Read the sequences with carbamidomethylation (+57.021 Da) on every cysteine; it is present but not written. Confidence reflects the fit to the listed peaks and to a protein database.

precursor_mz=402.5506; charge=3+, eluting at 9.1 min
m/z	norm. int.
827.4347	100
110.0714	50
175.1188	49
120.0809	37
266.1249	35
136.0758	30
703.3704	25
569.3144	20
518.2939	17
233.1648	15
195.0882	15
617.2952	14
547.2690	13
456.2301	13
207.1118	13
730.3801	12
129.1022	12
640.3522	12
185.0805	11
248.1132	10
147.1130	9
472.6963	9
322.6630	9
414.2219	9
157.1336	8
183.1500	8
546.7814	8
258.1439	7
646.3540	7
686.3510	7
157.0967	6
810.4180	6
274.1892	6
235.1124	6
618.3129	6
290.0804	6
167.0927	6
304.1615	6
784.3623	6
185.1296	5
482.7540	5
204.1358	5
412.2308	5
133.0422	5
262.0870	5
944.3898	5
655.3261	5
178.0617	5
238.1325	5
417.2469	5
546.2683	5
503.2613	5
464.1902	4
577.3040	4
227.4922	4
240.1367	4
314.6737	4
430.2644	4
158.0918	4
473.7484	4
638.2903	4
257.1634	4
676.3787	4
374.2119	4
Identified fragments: y1+ +R 175.1188 | y2+ +E 304.1615 | y4+ +QN 546.2683 | y5+ +A 617.2952 | y6+ +L 730.3801 | y7+ +P 827.4347 | y7++ 414.2219 | y8++ +H 482.7540 | y10++ +AG 546.7814 | b2+ +IA 185.1296 | y1-NH3+ 158.0918 | y7-NH3+ 810.4180 | y8-H2O++ 473.7484 | a2+ 157.1336 | internal AGH 266.1249 | imm(H) 110.0714
Best hit: IAGHPLAQNER
Confidence: 99%
Other possibilities: none
Modified residues: none
Elemental formula: C51H84N18O16
Theoretical neutral mass: 1204.6313 Da
Precursor mass error: -1.1 ppm
Cleavages seen: 9 of 10
Protein: Sorting nexin 12 (SNX12, A0AAA9TKA1)
Position in protein: 130-140
Protein's organism: Bos taurus
Measured neutral mass: 1204.630 Da
Residues the ladder does not order: Q8-N9

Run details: Sample organism: Bos taurus. The sample: strain: Holstein; material: rumen epithelium. Protease used: trypsin. Instrument = Q Exactive HF; fragmentation = HCD.